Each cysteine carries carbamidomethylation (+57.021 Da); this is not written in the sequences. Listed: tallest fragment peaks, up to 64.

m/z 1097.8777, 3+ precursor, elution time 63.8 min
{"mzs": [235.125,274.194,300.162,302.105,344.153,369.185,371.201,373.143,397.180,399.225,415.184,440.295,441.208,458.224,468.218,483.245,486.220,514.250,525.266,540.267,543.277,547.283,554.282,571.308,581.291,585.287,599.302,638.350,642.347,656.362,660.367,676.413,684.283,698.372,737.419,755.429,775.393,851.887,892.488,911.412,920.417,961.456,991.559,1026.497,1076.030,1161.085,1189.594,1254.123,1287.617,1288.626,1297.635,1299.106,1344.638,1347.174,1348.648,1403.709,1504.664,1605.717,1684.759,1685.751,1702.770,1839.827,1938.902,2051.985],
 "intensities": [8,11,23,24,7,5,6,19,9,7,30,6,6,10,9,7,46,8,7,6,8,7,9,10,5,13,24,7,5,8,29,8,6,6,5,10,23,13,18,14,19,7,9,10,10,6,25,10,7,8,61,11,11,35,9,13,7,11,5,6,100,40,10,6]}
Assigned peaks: 547.283 [y5]; 660.367 [y6 +I]; 775.393 [y7 +D]; 961.456 [y9 +AD]; 1287.617 [y12 +PTQ]; 1344.638 [y13 +G]; 1504.664 [y14 +C]; 1605.717 [y15 +T]; 1702.770 [y16 +P]; 851.887 [y16(2+)]; 1839.827 [y17 +H]; 920.417 [y17(2+)]; 1938.902 [y18 +V]; 2051.985 [y19 +L]; 1026.497 [y19(2+)]; 1076.030 [y20(2+) +V]; 1161.085 [y22(2+) +GI]; 1189.594 [y23(2+) +G]; 1254.123 [y24(2+) +E]; 1297.635 [y25(2+) +S]; 1347.174 [y26(2+) +V]; 1403.709 [y27(2+) +L]; 415.184 [b4]; 486.220 [b5 +A]; 599.302 [b6 +L]; 698.372 [b7 +V]; 1684.759 [y16-18]; 1685.751 [y16-17]; 911.412 [y17-18(2+)]; 1288.626 [y25-18(2+)]; 581.291 [b6-18]; 458.224 [a5]; 571.308 [a6]; 399.225 [DALV internal]
Peptide: ALDDALVSEGGIVLVHPTCGPTQADDISGEVR 0.99
Chemical formula: C139H227N39O51S
Calculated mass: 3290.6089 Da
Mass error: +0.7 ppm
Bond coverage: 20 of 31
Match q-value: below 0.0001
Taxon: Phaeodactylum tricornutum
Precursor neutral mass: 3290.611 Da

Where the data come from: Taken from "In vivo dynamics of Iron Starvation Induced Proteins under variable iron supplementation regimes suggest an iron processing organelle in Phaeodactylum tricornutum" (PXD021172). The biological material was derived from Phaeodactylum tricornutum. The digest was prepared with trypsin. Source instrument: Q Exactive Plus.